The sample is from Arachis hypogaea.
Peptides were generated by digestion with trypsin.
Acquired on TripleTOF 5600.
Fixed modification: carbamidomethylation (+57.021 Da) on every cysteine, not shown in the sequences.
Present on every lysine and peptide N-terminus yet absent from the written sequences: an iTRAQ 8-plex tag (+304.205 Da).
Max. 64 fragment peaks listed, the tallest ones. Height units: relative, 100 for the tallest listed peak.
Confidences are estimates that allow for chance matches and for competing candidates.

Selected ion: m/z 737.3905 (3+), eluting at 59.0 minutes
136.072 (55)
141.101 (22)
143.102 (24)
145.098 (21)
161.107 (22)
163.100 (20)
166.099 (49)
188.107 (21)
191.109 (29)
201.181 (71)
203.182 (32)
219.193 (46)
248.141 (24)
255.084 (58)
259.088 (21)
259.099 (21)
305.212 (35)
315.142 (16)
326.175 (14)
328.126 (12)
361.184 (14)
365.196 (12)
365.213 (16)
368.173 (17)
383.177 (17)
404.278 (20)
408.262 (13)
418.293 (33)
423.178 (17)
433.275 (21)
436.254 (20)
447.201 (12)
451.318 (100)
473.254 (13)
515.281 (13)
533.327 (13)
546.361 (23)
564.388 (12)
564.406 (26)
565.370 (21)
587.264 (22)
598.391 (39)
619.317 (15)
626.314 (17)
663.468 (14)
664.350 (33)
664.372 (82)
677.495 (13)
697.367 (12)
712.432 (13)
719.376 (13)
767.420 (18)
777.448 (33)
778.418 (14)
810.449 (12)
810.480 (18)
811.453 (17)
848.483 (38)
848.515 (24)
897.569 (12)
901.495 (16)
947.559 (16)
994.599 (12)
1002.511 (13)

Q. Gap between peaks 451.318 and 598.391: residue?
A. The step is 147.073; phenylalanine (F) has residue mass 147.068 and matches it.

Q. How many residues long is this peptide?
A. A total of 14 residues.

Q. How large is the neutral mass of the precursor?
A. Applying (m/z − 1.00728) × 3 yields 2209.150 Da.

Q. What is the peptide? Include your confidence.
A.
1. MIDIAVNFTDGMFK, 99%

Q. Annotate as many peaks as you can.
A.
m/z 305.212: tag ion
m/z 365.213: y3^2+
m/z 408.262: a1
m/z 436.254: b1
m/z 451.318: y1
m/z 598.391: y2
m/z 664.372: b3
m/z 777.448: b4
m/z 848.483: b5
m/z 947.559: b6
m/z 1002.511: y6